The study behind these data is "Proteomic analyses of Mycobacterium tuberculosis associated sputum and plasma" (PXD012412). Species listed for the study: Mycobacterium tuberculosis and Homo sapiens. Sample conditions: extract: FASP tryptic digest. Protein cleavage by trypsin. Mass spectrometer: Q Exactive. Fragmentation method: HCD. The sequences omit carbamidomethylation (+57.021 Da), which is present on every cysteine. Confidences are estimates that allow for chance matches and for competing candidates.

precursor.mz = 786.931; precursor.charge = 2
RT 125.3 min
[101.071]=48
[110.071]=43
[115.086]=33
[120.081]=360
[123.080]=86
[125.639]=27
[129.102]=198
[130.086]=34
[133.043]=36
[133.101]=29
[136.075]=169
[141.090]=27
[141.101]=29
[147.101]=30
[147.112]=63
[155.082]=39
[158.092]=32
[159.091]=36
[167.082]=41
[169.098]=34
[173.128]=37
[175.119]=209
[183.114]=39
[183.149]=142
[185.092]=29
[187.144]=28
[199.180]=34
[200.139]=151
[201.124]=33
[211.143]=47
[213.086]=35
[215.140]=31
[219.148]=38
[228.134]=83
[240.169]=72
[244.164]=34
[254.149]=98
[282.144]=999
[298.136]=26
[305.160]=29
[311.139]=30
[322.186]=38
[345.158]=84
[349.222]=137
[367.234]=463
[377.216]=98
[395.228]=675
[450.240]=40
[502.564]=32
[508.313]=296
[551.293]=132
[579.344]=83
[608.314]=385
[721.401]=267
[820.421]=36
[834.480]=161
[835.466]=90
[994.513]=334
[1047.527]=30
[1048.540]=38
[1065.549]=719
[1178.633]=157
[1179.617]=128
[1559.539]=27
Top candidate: (pyro)-QAVILASGLDARGYR
Conf.: 0.65
Other contenders: other, probability 0.35
Explained peaks: y1 = 175.12 | y9 = 994.51 | y10 = 1065.55 | b3 = 282.14 | b4 = 395.23 | b5 = 508.31 | b6 = 579.34 | b12 = 1178.63 | y1-NH3 = 158.09 | y10-H2O = 1047.53 | b4-H2O = 377.22 | a2 = 155.08 | a3 = 254.15 | a4 = 367.23 | Q immonium = 101.07 | Y immonium = 136.08